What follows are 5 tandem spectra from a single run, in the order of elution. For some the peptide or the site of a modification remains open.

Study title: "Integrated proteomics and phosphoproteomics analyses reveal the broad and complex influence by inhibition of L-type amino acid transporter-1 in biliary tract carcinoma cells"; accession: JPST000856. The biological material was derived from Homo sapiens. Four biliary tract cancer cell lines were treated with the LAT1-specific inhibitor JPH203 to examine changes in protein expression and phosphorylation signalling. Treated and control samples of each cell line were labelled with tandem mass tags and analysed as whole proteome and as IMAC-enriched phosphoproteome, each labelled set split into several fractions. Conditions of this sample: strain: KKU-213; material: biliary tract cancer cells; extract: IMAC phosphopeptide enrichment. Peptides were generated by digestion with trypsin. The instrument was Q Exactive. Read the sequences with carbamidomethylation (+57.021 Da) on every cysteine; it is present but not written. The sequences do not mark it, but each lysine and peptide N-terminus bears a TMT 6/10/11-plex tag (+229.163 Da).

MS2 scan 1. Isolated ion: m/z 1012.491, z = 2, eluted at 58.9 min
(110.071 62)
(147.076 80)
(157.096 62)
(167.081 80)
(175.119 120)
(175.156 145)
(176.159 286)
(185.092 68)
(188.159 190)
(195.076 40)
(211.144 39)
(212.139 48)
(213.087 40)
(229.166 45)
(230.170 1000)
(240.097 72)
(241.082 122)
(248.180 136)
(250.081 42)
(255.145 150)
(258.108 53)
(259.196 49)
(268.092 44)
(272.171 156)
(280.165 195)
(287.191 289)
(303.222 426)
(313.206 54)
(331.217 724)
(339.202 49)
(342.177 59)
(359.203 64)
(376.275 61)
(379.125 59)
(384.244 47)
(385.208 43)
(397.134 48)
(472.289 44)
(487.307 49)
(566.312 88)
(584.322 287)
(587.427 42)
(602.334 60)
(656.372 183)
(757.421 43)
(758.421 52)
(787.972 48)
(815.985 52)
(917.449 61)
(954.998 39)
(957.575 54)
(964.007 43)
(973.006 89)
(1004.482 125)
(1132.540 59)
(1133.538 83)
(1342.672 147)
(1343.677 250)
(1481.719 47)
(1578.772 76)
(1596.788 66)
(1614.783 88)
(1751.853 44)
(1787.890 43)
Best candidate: TPSS[Phospho]PLQSCTPSLSPR (prob. 85%); else TPS[Phospho]SPLQSCTPSLSPR (prob. 10%)
The peaks do not settle the modification site.
Chemical formula: C79[13C]4H140N22[15N]O31PS
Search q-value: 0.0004
Protein match: Adrenocortical dysplasia protein homolog (ACD, Q96AP0)
Taxon: Homo sapiens
Precursor neutral mass: 2022.967 Da
Fragment ions (first sequence):
(110.071 62) (n/a)
(147.076 80) (n/a)
(157.096 62) (n/a)
(167.081 80) (n/a)
(175.119 120) (y1)
(175.156 145) (n/a)
(176.159 286) (n/a)
(185.092 68) (n/a)
(188.159 190) (n/a)
(195.076 40) (n/a)
(211.144 39) (n/a)
(212.139 48) (n/a)
(213.087 40) (n/a)
(229.166 45) (n/a)
(230.170 1000) (cleaved tag)
(240.097 72) (n/a)
(241.082 122) (n/a)
(248.180 136) (n/a)
(250.081 42) (n/a)
(255.145 150) (y2-NH3)
(258.108 53) (n/a)
(259.196 49) (n/a)
(268.092 44) (n/a)
(272.171 156) (y2)
(280.165 195) (n/a)
(287.191 289) (n/a)
(303.222 426) (a1)
(313.206 54) (n/a)
(331.217 724) (b1)
(339.202 49) (PLQ internal)
(342.177 59) (y3-NH3)
(359.203 64) (y3)
(376.275 61) (n/a)
(379.125 59) (n/a)
(384.244 47) (n/a)
(385.208 43) (PSLS internal)
(397.134 48) (n/a)
(472.289 44) (y4)
(487.307 49) (a3)
(566.312 88) (n/a)
(584.322 287) (b4-H3PO4)
(587.427 42) (n/a)
(602.334 60) (n/a)
(656.372 183) (y6)
(757.421 43) (y7)
(758.421 52) (n/a)
(787.972 48) (n/a)
(815.985 52) (n/a)
(917.449 61) (y8)
(954.998 39) (n/a)
(957.575 54) (n/a)
(964.007 43) (n/a)
(973.006 89) (n/a)
(1004.482 125) (y9)
(1132.540 59) (y10)
(1133.538 83) (y10 13C)
(1342.672 147) (y12)
(1343.677 250) (n/a)
(1481.719 47) (n/a)
(1578.772 76) (n/a)
(1596.788 66) (n/a)
(1614.783 88) (n/a)
(1751.853 44) (n/a)
(1787.890 43) (n/a)

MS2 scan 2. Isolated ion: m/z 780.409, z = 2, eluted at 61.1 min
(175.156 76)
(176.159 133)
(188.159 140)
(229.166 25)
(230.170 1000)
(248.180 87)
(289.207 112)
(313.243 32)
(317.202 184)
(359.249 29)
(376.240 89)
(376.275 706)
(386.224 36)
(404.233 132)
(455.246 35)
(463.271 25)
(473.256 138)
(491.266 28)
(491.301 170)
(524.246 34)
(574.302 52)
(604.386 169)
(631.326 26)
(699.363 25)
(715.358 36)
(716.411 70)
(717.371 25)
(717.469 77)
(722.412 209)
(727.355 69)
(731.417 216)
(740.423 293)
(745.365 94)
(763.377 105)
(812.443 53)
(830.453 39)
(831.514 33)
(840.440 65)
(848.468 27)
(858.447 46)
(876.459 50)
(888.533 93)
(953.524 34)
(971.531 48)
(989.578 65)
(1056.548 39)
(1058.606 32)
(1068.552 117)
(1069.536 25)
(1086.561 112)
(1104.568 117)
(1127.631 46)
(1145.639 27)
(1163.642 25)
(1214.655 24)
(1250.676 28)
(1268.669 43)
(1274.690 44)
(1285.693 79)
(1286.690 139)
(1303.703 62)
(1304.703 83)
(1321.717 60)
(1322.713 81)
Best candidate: SSS[Phospho]TGNLLDK (prob. 50%); else SSST[Phospho]GNLLDK (prob. 45%)
The peaks do not settle the modification site.
Protein match: BAR/IMD domain-containing adapter protein 2 (BAIAP2, Q9UQB8)
Taxon: Homo sapiens
Precursor neutral mass: 1558.803 Da
Fragment ions (first sequence):
(175.156 76) (n/a)
(176.159 133) (n/a)
(188.159 140) (n/a)
(229.166 25) (n/a)
(230.170 1000) (cleaved tag)
(248.180 87) (n/a)
(289.207 112) (a1)
(313.243 32) (n/a)
(317.202 184) (b1)
(359.249 29) (y1-NH3)
(376.240 89) (a2)
(376.275 706) (y1)
(386.224 36) (b2-H2O)
(404.233 132) (b2)
(455.246 35) (n/a)
(463.271 25) (n/a)
(473.256 138) (b3-H3PO4)
(491.266 28) (n/a)
(491.301 170) (y2)
(524.246 34) (n/a)
(574.302 52) (b4-H3PO4)
(604.386 169) (y3)
(631.326 26) (b5-H3PO4)
(699.363 25) (n/a)
(715.358 36) (n/a)
(716.411 70) (n/a)
(717.371 25) (n/a)
(717.469 77) (y4)
(722.412 209) (n/a)
(727.355 69) (n/a)
(731.417 216) (p-H3PO4^2)
(740.423 293) (n/a)
(745.365 94) (b6-H3PO4)
(763.377 105) (n/a)
(812.443 53) (n/a)
(830.453 39) (n/a)
(831.514 33) (y5)
(840.440 65) (n/a)
(848.468 27) (n/a)
(858.447 46) (b7-H3PO4)
(876.459 50) (n/a)
(888.533 93) (y6)
(953.524 34) (n/a)
(971.531 48) (b8-H3PO4)
(989.578 65) (y7)
(1056.548 39) (n/a)
(1058.606 32) (y8-H3PO4)
(1068.552 117) (n/a)
(1069.536 25) (n/a)
(1086.561 112) (b9-H3PO4)
(1104.568 117) (n/a)
(1127.631 46) (n/a)
(1145.639 27) (y9-H3PO4)
(1163.642 25) (n/a)
(1214.655 24) (n/a)
(1250.676 28) (n/a)
(1268.669 43) (n/a)
(1274.690 44) (n/a)
(1285.693 79) (n/a)
(1286.690 139) (n/a)
(1303.703 62) (n/a)
(1304.703 83) (n/a)
(1321.717 60) (n/a)
(1322.713 81) (n/a)

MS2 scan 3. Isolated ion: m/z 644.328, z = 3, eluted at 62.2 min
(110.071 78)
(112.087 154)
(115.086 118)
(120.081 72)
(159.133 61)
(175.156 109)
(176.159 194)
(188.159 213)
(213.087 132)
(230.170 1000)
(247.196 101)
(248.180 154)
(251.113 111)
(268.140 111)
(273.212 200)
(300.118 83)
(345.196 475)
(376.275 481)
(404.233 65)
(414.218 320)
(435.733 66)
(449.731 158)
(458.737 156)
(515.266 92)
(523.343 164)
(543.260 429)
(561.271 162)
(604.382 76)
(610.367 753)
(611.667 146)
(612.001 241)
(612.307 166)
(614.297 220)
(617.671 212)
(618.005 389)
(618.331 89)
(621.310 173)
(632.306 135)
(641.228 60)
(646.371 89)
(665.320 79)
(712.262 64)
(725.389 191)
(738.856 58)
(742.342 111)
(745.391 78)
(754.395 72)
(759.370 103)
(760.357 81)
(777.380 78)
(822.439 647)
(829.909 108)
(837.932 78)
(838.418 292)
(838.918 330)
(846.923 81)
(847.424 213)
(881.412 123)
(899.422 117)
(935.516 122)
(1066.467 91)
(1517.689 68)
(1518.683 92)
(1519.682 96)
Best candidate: DS[Phospho]EAQRLPDSFK (prob. 99%)
Chemical formula: C75[13C]8H134N19[15N]2O29P
Protein match: Stomatin (STOM, P27105)
Taxon: Homo sapiens
Precursor neutral mass: 1929.962 Da
Fragment ions:
(110.071 78) (n/a)
(112.087 154) (immonium R-NH3)
(115.086 118) (n/a)
(120.081 72) (immonium F)
(159.133 61) (n/a)
(175.156 109) (n/a)
(176.159 194) (n/a)
(188.159 213) (n/a)
(213.087 132) (n/a)
(230.170 1000) (n/a)
(247.196 101) (n/a)
(248.180 154) (n/a)
(251.113 111) (n/a)
(268.140 111) (n/a)
(273.212 200) (n/a)
(300.118 83) (n/a)
(345.196 475) (b1)
(376.275 481) (y1)
(404.233 65) (n/a)
(414.218 320) (b2-H3PO4)
(435.733 66) (n/a)
(449.731 158) (b6-H3PO4^2)
(458.737 156) (n/a)
(515.266 92) (n/a)
(523.343 164) (y2)
(543.260 429) (b3-H3PO4)
(561.271 162) (n/a)
(604.382 76) (n/a)
(610.367 753) (y3)
(611.667 146) (p-H3PO4^3)
(612.001 241) (p-H3PO4^3 13C)
(612.307 166) (b9-H3PO4^2)
(614.297 220) (b4-H3PO4)
(617.671 212) (n/a)
(618.005 389) (n/a)
(618.331 89) (n/a)
(621.310 173) (n/a)
(632.306 135) (n/a)
(641.228 60) (b3)
(646.371 89) (n/a)
(665.320 79) (n/a)
(712.262 64) (b4)
(725.389 191) (y4)
(738.856 58) (n/a)
(742.342 111) (b5-H3PO4)
(745.391 78) (n/a)
(754.395 72) (n/a)
(759.370 103) (n/a)
(760.357 81) (n/a)
(777.380 78) (n/a)
(822.439 647) (y5)
(829.909 108) (n/a)
(837.932 78) (n/a)
(838.418 292) (n/a)
(838.918 330) (n/a)
(846.923 81) (n/a)
(847.424 213) (n/a)
(881.412 123) (n/a)
(899.422 117) (n/a)
(935.516 122) (y6)
(1066.467 91) (n/a)
(1517.689 68) (n/a)
(1518.683 92) (n/a)
(1519.682 96) (n/a)

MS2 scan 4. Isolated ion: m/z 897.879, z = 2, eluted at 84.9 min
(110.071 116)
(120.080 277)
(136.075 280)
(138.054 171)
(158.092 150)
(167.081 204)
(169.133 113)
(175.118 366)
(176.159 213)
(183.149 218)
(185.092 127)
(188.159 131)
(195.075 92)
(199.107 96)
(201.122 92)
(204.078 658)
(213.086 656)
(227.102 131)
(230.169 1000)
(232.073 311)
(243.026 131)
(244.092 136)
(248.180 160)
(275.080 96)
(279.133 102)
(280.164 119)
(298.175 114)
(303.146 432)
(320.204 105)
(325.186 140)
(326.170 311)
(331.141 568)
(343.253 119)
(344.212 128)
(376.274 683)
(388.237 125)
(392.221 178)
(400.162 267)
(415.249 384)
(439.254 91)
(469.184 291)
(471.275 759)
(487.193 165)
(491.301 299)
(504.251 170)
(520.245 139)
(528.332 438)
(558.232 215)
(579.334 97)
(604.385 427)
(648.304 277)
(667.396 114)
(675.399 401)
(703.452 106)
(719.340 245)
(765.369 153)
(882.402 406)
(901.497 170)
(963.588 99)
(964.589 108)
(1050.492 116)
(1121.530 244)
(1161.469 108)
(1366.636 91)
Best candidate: SAS[Phospho]PPPATSSSSSS[Phospho]R (prob. 10%); else SAS[Phospho]PPPATS[Phospho]SSSSSR (prob. 10%); else SAS[Phospho]PPPAT[Phospho]SSSSSSR (prob. 5%); else SAS[Phospho]PPPATSS[Phospho]SSSSR (prob. 5%); else another sequence or form (prob. 70%)
The peaks do not settle the modification site.
Precursor neutral mass: 1793.743 Da
Fragment ions (first sequence):
(110.071 116) (n/a)
(120.080 277) (n/a)
(136.075 280) (n/a)
(138.054 171) (n/a)
(158.092 150) (y1-NH3)
(167.081 204) (n/a)
(169.133 113) (n/a)
(175.118 366) (y1)
(176.159 213) (n/a)
(183.149 218) (n/a)
(185.092 127) (n/a)
(188.159 131) (n/a)
(195.075 92) (n/a)
(199.107 96) (n/a)
(201.122 92) (n/a)
(204.078 658) (n/a)
(213.086 656) (n/a)
(227.102 131) (n/a)
(230.169 1000) (cleaved tag)
(232.073 311) (n/a)
(243.026 131) (n/a)
(244.092 136) (n/a)
(248.180 160) (n/a)
(275.080 96) (n/a)
(279.133 102) (n/a)
(280.164 119) (n/a)
(298.175 114) (n/a)
(303.146 432) (n/a)
(320.204 105) (n/a)
(325.186 140) (n/a)
(326.170 311) (n/a)
(331.141 568) (n/a)
(343.253 119) (n/a)
(344.212 128) (n/a)
(376.274 683) (n/a)
(388.237 125) (b2)
(392.221 178) (n/a)
(400.162 267) (n/a)
(415.249 384) (n/a)
(439.254 91) (n/a)
(469.184 291) (n/a)
(471.275 759) (n/a)
(487.193 165) (n/a)
(491.301 299) (n/a)
(504.251 170) (n/a)
(520.245 139) (n/a)
(528.332 438) (n/a)
(558.232 215) (n/a)
(579.334 97) (n/a)
(604.385 427) (n/a)
(648.304 277) (n/a)
(667.396 114) (n/a)
(675.399 401) (n/a)
(703.452 106) (n/a)
(719.340 245) (n/a)
(765.369 153) (n/a)
(882.402 406) (n/a)
(901.497 170) (n/a)
(963.588 99) (n/a)
(964.589 108) (n/a)
(1050.492 116) (n/a)
(1121.530 244) (n/a)
(1161.469 108) (n/a)
(1366.636 91) (b12)

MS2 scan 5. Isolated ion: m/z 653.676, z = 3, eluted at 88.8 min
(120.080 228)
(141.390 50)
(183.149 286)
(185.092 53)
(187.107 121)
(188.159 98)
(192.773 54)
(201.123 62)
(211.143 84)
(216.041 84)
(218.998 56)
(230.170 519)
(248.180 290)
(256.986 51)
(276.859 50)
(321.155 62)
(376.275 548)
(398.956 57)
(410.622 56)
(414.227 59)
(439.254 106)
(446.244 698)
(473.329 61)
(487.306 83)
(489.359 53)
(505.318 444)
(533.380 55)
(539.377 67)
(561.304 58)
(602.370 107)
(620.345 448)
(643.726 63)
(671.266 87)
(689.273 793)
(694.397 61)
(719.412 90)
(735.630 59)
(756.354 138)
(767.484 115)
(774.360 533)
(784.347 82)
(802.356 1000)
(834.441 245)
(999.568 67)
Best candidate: TDY[Phospho]IPLLDVDEK (prob. 99%)
Chemical formula: C80[13C]8H142N15[15N]2O30P
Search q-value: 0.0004
Protein match: Microtubule-associated protein 4 (MAP4, P27816)
Taxon: Homo sapiens
Precursor neutral mass: 1958.006 Da
Fragment ions:
(120.080 228) (n/a)
(141.390 50) (n/a)
(183.149 286) (IP-CO internal)
(185.092 53) (n/a)
(187.107 121) (n/a)
(188.159 98) (n/a)
(192.773 54) (n/a)
(201.123 62) (n/a)
(211.143 84) (IP internal)
(216.041 84) (immonium Y(ph))
(218.998 56) (n/a)
(230.170 519) (cleaved tag)
(248.180 290) (n/a)
(256.986 51) (n/a)
(276.859 50) (n/a)
(321.155 62) (n/a)
(376.275 548) (y1)
(398.956 57) (n/a)
(410.622 56) (n/a)
(414.227 59) (n/a)
(439.254 106) (PLLD internal)
(446.244 698) (b2)
(473.329 61) (n/a)
(487.306 83) (y2-H2O)
(489.359 53) (n/a)
(505.318 444) (y2)
(533.380 55) (n/a)
(539.377 67) (n/a)
(561.304 58) (n/a)
(602.370 107) (n/a)
(620.345 448) (y3)
(643.726 63) (n/a)
(671.266 87) (b3-H2O)
(689.273 793) (b3)
(694.397 61) (n/a)
(719.412 90) (y4)
(735.630 59) (n/a)
(756.354 138) (n/a)
(767.484 115) (n/a)
(774.360 533) (a4)
(784.347 82) (b4-H2O)
(802.356 1000) (b4)
(834.441 245) (y5)
(999.568 67) (n/a)